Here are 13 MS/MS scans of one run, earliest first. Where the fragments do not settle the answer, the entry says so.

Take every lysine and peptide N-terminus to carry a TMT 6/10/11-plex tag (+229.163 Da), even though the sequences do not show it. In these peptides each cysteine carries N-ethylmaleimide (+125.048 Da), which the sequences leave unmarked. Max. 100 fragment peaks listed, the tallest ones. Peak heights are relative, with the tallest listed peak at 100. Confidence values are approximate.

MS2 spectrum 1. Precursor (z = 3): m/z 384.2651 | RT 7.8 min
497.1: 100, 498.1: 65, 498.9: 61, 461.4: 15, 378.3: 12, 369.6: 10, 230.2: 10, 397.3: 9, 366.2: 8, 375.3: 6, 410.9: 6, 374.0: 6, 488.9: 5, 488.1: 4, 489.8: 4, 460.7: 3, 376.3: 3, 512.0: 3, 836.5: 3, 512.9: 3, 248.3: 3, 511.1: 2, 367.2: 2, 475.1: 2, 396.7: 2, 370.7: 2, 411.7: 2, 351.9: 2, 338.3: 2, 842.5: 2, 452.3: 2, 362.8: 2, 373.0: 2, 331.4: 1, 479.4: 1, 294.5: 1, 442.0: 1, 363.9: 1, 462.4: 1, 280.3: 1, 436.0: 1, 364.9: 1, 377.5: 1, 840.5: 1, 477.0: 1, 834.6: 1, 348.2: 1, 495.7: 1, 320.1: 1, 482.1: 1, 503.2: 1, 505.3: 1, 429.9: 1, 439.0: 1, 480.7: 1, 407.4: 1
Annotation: -
Ranked matches: none found

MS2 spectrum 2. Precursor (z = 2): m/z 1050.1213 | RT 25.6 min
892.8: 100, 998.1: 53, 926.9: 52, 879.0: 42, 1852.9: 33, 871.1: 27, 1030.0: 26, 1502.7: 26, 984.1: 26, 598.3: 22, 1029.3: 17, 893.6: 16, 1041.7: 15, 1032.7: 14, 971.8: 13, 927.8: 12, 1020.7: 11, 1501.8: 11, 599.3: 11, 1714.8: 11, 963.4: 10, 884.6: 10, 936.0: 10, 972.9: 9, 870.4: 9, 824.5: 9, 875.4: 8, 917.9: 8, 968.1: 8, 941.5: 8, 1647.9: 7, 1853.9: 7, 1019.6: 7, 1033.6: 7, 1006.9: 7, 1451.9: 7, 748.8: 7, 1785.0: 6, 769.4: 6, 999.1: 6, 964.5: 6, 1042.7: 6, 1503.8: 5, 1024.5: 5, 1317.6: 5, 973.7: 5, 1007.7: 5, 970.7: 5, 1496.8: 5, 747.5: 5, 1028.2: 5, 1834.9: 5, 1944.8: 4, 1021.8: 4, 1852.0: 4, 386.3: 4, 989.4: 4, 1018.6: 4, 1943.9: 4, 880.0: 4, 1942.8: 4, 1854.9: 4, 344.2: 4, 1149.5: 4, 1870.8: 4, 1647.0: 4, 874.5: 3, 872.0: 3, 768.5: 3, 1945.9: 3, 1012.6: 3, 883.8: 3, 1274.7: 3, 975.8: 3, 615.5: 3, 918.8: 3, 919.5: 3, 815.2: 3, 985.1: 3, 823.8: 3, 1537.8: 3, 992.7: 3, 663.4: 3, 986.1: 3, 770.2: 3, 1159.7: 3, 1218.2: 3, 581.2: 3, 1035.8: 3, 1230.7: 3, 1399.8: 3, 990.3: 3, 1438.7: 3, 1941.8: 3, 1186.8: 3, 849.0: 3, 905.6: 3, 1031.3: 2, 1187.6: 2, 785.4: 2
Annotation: -
Ranked matches: none found

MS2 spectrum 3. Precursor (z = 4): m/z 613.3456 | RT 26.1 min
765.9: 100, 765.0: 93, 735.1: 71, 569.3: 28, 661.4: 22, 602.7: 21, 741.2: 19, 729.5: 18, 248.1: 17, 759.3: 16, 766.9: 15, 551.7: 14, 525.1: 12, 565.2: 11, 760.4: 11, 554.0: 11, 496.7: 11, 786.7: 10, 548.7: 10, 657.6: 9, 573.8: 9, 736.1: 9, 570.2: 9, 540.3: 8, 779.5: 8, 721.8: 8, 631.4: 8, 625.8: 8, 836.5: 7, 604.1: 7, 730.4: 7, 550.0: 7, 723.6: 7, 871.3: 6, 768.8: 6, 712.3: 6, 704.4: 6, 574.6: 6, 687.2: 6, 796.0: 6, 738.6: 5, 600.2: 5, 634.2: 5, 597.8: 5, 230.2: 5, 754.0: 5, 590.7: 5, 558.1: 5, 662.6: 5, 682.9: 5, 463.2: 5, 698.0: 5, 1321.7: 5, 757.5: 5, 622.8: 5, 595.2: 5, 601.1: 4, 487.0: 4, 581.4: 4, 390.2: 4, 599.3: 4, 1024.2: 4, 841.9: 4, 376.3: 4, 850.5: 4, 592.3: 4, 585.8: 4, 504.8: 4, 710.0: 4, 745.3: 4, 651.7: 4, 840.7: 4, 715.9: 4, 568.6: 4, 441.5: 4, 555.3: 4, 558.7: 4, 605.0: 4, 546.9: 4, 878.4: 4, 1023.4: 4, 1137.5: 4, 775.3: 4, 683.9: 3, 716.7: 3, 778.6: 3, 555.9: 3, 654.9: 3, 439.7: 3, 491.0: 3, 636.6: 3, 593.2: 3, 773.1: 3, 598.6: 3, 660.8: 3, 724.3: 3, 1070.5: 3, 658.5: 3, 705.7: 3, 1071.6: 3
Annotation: -
Ranked matches: unassigned

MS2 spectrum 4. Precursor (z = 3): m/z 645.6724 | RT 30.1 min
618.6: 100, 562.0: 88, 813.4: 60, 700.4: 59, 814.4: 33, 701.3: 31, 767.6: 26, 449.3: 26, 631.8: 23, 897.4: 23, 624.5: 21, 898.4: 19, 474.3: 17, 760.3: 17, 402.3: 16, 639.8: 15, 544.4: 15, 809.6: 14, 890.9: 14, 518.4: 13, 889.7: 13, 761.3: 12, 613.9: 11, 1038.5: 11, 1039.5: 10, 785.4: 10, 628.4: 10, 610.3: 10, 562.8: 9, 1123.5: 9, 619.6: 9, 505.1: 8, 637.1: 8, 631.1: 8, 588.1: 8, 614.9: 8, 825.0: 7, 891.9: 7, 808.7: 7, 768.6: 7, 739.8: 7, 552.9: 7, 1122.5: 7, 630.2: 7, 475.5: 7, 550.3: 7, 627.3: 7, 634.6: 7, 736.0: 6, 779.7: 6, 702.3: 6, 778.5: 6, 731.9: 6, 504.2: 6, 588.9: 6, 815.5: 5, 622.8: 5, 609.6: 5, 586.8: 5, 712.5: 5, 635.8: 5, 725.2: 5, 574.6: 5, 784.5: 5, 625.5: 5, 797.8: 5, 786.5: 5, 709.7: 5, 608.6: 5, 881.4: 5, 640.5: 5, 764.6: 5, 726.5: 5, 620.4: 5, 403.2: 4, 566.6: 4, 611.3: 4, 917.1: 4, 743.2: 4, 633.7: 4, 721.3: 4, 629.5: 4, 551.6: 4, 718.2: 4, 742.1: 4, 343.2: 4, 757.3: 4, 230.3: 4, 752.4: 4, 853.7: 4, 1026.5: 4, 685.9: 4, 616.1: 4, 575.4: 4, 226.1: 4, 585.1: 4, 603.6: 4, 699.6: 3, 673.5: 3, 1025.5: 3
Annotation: y(3) 402.3, y(6) 760.3, y(7) 897.4, y(7)^2+ 449.3, y(8) 1025.5, y(9) 1122.5, y(9)^2+ 562.0, y(10)^2+ 618.6, b(1) 343.2, b(2) 474.3, b(4) 700.4, b(5) 813.4, b(7) 1038.5, b(11)^2+ 767.6, y(5)-H2O 627.3, a(5) 785.4, precursor-H2O^3+ 639.8, y(3) isotope 403.2, b(2) isotope 475.5, b(4) isotope 701.3, b(5) isotope 814.4
Ranked matches:
- LMPELPQHDQDNLR | 0.95
Elemental formula: C80[13C]4H136N23[15N]O26S; Theoretical neutral mass: 1933.9883 Da; Precursor mass error: +3.7 ppm; Intensity explained: 51%

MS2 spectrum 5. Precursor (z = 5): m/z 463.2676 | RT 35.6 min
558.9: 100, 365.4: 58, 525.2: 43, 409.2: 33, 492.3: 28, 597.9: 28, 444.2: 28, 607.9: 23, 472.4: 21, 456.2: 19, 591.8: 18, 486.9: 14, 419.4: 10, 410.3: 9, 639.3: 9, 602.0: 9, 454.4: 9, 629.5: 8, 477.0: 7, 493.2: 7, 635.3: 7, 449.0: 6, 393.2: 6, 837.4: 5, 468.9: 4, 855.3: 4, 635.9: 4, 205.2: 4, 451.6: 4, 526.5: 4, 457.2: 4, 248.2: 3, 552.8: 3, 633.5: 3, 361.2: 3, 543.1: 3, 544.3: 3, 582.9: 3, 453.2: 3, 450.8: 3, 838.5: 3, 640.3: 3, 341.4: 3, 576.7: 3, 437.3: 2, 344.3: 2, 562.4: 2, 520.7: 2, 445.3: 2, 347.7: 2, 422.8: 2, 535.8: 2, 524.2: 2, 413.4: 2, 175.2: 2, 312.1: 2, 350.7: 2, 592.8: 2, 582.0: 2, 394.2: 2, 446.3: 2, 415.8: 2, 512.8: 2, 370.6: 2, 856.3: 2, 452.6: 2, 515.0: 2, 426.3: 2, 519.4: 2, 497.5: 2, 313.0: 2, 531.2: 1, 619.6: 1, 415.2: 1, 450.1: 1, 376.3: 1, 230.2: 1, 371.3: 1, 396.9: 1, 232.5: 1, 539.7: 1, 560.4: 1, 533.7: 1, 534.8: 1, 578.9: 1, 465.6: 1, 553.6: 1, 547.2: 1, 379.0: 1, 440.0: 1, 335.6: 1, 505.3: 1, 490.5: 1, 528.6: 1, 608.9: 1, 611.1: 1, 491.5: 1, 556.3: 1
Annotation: -
Ranked matches: no confident match

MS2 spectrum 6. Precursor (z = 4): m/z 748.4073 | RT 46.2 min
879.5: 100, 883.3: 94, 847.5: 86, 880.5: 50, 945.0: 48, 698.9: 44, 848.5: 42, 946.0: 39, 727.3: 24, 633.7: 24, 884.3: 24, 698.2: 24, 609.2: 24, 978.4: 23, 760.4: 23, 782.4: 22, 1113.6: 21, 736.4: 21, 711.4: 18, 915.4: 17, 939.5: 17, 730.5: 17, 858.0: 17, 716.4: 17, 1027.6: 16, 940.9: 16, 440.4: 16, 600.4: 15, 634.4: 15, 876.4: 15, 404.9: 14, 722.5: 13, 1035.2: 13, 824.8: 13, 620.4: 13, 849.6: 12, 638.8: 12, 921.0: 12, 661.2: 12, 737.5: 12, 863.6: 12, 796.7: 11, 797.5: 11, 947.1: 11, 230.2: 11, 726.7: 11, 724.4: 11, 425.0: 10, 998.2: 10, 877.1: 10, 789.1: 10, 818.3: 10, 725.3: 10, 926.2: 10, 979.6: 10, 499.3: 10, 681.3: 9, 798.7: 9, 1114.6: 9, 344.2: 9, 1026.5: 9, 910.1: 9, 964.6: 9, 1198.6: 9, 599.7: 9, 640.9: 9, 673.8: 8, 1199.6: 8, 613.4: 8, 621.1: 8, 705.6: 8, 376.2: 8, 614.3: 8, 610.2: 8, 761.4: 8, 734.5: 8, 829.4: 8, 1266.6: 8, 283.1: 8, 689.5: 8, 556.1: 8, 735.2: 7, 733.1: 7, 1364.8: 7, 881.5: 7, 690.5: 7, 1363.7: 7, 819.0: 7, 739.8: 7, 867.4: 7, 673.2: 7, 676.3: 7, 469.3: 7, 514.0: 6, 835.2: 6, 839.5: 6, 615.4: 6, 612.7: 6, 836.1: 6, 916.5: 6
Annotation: -
Ranked matches: unidentified

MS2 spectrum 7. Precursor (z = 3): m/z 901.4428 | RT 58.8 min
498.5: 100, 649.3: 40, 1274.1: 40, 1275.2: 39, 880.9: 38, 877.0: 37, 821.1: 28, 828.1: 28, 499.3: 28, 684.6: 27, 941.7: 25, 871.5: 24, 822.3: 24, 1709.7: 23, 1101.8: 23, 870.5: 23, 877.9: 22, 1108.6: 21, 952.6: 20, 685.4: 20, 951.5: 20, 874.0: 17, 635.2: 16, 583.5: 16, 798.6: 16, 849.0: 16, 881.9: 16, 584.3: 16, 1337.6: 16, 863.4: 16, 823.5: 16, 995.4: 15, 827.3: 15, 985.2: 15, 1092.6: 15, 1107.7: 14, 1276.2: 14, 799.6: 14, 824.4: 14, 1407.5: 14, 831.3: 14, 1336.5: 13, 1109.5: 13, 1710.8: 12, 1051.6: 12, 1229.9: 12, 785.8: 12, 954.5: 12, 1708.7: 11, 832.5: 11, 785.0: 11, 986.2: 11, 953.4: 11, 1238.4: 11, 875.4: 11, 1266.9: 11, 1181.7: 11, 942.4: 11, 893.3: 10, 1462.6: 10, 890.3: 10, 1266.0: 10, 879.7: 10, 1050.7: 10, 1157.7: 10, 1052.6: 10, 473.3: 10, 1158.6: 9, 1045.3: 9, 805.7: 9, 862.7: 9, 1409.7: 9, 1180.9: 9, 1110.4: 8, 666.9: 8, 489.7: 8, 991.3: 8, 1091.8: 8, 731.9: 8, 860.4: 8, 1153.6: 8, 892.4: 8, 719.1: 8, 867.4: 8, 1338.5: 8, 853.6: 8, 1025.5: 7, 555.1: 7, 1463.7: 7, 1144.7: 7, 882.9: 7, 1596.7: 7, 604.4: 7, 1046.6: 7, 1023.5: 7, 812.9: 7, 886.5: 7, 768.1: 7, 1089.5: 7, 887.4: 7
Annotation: -
Ranked matches: no reliable match

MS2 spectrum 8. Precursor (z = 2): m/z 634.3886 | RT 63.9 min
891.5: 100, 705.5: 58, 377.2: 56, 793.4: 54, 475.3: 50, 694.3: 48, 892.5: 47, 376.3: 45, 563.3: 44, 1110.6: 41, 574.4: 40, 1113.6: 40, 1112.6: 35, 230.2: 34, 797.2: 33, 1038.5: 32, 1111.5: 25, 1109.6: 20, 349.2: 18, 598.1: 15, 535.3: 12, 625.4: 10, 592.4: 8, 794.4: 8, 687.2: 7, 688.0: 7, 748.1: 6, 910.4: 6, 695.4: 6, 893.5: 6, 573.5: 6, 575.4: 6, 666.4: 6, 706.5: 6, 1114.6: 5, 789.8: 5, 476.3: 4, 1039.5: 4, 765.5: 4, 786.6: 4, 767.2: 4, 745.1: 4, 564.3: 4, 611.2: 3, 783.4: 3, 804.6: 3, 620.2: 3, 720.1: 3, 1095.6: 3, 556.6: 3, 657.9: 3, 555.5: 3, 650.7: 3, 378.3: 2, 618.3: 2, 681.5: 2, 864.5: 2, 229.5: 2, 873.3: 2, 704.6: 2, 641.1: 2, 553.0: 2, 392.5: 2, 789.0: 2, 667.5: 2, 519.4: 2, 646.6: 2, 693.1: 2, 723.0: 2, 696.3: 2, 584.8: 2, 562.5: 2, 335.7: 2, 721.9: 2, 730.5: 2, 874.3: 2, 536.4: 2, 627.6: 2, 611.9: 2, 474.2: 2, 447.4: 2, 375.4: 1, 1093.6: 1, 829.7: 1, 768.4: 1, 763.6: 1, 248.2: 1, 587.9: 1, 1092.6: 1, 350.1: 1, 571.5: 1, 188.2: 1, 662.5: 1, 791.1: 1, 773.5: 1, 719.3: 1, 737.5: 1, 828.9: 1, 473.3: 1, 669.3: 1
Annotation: y(1) 376.3, y(3) 618.3, y(4) 705.5, y(5) 804.6, y(6) 891.5, b(1) 377.2, b(3) 563.3, y(5)-H2O 786.6, a(1) 349.2, a(3) 535.3, a(6) 864.5, precursor-H2O^2+ 625.4, b(1) isotope 378.3, b(3) isotope 564.3, y(4) isotope 706.5
Ranked matches:
- FSVSIEK | 0.80
- another sequence or form | 0.20

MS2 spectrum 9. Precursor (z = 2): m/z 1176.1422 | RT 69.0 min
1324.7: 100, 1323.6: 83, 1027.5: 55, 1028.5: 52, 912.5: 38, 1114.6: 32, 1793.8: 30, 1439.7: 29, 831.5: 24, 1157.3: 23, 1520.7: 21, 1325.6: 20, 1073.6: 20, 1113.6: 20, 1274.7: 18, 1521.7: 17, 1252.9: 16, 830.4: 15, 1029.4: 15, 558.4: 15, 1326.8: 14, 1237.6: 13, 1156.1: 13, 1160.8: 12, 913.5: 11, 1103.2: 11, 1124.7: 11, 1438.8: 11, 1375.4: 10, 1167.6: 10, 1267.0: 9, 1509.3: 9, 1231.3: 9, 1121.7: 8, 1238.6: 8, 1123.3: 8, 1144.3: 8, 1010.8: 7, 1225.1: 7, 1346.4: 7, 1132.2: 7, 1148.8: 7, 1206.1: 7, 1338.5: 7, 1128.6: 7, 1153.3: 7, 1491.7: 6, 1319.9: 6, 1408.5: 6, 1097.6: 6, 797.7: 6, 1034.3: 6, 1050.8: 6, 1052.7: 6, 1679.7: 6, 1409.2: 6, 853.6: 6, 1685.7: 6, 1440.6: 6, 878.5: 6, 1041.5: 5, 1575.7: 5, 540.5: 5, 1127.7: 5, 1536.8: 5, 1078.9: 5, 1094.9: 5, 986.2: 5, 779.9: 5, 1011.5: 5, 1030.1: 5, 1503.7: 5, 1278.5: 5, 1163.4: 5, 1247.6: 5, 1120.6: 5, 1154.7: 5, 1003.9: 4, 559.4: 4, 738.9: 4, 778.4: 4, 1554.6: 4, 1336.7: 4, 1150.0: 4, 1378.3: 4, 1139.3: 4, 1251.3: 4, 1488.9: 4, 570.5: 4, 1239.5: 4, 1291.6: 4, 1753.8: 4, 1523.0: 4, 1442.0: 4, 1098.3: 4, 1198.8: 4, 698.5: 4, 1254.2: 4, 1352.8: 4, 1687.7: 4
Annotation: -
Ranked matches: no reliable match

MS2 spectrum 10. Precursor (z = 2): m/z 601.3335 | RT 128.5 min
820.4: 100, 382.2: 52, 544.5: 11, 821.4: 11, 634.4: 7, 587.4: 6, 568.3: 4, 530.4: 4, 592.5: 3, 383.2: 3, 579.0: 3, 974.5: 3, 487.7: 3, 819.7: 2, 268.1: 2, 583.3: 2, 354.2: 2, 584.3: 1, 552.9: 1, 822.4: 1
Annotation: precursor-H2O^2+ 592.5
Ranked matches:
- PSGFPQSPR | 0.70
- another sequence or form | 0.30

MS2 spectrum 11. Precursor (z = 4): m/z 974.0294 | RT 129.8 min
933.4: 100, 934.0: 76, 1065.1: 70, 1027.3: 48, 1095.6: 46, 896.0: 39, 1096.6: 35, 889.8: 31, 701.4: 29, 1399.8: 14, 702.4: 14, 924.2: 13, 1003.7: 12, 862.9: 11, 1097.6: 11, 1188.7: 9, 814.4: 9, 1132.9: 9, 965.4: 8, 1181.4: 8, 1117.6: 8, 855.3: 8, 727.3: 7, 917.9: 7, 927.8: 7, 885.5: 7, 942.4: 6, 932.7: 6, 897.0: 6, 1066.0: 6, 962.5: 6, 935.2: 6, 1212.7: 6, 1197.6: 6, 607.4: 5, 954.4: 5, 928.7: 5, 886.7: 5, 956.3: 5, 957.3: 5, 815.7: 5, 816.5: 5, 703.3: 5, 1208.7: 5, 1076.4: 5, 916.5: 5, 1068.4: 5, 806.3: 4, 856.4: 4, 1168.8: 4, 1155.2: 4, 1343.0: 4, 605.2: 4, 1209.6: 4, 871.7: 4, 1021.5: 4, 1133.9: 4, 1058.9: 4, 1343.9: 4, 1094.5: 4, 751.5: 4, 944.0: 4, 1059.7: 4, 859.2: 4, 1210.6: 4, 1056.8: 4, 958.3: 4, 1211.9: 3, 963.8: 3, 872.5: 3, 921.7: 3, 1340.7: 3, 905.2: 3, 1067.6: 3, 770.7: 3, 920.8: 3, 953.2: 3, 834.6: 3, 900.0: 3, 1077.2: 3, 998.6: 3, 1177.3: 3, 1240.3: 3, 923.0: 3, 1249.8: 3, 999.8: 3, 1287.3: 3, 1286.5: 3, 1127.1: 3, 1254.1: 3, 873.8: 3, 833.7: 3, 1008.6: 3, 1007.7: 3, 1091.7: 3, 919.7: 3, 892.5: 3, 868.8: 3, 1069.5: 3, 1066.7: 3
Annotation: -
Ranked matches: no confident match

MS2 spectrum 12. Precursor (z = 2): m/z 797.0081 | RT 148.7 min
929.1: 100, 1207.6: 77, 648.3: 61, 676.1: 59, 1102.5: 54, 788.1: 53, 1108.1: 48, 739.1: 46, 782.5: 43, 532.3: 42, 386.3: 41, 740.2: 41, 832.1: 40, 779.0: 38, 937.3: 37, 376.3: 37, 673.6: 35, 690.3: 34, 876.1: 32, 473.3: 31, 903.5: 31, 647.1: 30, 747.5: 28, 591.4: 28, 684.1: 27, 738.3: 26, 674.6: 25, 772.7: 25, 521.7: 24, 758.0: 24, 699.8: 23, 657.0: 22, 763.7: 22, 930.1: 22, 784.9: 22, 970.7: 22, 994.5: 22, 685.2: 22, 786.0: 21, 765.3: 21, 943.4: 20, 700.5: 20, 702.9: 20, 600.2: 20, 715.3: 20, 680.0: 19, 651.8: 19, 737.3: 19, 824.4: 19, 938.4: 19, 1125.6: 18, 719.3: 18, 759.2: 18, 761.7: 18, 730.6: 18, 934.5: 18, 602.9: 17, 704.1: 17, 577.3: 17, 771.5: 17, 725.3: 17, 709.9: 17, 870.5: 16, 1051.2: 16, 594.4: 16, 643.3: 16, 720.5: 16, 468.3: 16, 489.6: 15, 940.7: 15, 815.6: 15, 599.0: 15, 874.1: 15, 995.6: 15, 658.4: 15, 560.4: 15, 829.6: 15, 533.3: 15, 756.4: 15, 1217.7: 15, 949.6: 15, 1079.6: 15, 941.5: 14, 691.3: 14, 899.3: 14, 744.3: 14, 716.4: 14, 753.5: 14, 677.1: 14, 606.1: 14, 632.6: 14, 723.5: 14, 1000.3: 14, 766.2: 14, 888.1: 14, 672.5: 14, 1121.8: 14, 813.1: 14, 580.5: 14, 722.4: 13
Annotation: y(1) 376.3, y(4) 903.5, b(3) 577.3, b(4) 690.3, b(5) 747.5, b(7) 1217.7, precursor-H2O^2+ 788.1, b(4) isotope 691.3
Ranked matches:
- M[Oxidation]EALGKLK | 0.40
- another sequence or form | 0.60

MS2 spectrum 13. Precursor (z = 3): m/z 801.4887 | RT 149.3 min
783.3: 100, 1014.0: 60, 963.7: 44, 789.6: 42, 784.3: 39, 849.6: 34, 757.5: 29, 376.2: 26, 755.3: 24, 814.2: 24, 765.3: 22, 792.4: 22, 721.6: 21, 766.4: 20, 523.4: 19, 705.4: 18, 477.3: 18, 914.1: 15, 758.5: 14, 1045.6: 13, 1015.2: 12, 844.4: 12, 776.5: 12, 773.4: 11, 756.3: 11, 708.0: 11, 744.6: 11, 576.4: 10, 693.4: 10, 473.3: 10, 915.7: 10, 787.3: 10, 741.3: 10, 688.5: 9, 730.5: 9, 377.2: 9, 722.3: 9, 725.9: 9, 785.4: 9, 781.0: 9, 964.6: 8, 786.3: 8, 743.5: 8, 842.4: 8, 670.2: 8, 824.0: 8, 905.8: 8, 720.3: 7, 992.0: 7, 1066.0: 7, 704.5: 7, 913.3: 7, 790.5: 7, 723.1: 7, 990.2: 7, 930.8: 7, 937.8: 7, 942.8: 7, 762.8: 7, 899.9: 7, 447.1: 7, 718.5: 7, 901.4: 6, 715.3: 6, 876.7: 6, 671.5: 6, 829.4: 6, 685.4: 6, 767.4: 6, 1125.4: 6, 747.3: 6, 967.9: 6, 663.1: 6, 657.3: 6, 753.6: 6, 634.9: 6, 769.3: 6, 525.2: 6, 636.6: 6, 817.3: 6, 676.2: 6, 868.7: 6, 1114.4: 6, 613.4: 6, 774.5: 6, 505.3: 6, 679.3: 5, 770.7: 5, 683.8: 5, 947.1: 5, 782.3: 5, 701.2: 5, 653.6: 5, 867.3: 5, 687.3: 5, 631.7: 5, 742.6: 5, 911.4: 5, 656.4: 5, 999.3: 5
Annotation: y(1) 376.2, y(2) 477.3, y(3) 576.4, y(5) 776.5, b(9) 1045.6, b(13)^2+ 693.4, b(15)^2+ 757.5, b(16)^2+ 814.2, b(18)^2+ 914.1, b(19)^2+ 963.7, b(20)^2+ 1014.0, a(3) 473.3, y(4) or b(5) 705.4, y(16)^2+ or b(17)^2+ 849.6, y(1) isotope 377.2
Ranked matches:
- LASFGGLAVGLGLGALAEVTK | 0.90
Elemental formula: C105[13C]8H190N24[15N]2O30; Theoretical neutral mass: 2401.4350 Da; Precursor mass error: +3.8 ppm; Intensity explained: 28%

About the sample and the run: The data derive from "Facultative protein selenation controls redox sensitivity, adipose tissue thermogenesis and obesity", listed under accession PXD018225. Source species: Mus musculus. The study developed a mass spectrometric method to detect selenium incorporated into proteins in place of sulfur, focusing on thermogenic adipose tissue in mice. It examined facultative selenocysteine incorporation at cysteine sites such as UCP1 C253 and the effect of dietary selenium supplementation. Peptides were generated by digestion with trypsin. For these measurements the instrument was LTQ Orbitrap Velos and fragmentation was done by CID. Fragment m/z values are accurate only to about 0.5.